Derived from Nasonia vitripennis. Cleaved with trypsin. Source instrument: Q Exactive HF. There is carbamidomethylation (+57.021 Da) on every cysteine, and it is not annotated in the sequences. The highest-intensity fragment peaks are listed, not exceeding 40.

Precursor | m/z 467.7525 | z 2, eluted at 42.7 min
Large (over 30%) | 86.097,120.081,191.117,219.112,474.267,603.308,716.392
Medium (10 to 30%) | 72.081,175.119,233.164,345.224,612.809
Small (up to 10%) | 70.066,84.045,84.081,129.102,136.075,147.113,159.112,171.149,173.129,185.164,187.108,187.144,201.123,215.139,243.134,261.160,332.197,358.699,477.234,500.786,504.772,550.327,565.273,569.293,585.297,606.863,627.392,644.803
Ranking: {"AFIEEAVR": 0.99}
Molecular formula: C42H67N11O13 | Monoisotopic mass: 933.4920 Da | Explained intensity: 82% | Observed mass: 933.490 Da
Identified fragments:
ion	m/z
imm. V	72.081
imm. E-18	84.045
imm. L/I	86.097
imm. F	120.081
y1	175.119
a2	191.117
int(IE-28)	215.139
b2	219.112
int(FI-28)	233.164
int(IE)	243.134
int(FI)	261.160
b3	332.197
y3	345.224
y6^2	358.699
y4	474.267
y5-18	585.297
y5	603.308
y6	716.392